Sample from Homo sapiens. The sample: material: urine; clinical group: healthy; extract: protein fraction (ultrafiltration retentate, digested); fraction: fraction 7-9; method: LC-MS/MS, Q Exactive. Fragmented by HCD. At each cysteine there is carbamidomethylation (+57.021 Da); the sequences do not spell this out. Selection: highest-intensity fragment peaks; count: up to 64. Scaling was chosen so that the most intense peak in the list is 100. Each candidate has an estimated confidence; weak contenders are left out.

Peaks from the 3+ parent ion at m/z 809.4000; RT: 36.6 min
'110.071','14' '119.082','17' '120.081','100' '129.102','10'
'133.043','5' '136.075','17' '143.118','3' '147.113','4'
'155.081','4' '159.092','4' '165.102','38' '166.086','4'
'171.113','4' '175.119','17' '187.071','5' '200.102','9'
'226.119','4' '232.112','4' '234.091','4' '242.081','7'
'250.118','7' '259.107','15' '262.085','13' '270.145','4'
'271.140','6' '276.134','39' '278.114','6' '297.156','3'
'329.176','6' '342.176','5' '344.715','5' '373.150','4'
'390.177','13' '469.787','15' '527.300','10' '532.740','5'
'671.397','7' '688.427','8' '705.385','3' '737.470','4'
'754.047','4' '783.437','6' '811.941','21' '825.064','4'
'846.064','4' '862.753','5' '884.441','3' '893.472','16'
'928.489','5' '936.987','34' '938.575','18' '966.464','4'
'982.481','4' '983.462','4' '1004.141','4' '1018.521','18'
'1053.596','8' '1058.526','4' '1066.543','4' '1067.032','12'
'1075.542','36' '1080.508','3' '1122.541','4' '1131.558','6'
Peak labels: 175.119: y1, 688.427: y5, 344.715: y5^2, 938.575: y7, 469.787: y7^2, 1053.596: y8, 527.300: y8^2, 705.385: y11^2, 783.437: y13^2, 811.941: y14^2, 893.472: y15^2, 936.987: y16^2, 1018.521: y17^2, 1075.542: y18^2, 276.134: b2, 390.177: b3, 671.397: y5-NH3, 1066.543: y18-H2O^2, 1067.032: y18-NH3^2, 259.107: b2-NH3, 373.150: b3-NH3, 250.118: NY-CO internal, 278.114: NY internal, 110.071: H immonium, 120.081: F immonium, 136.075: Y immonium
Best candidate: FQNYSYGGVIQDDHIPFLRR with an M+1 precursor
ID confidence: 90%
Formula: C111H161N31O31
Theoretical neutral mass: 2424.1975 Da
Explained intensity: 66%
Protein: Glutaminyl-peptide cyclotransferase (QPCT, Q16769)
Species: Homo sapiens
Neutral mass: 2425.178 Da (M+1 peak)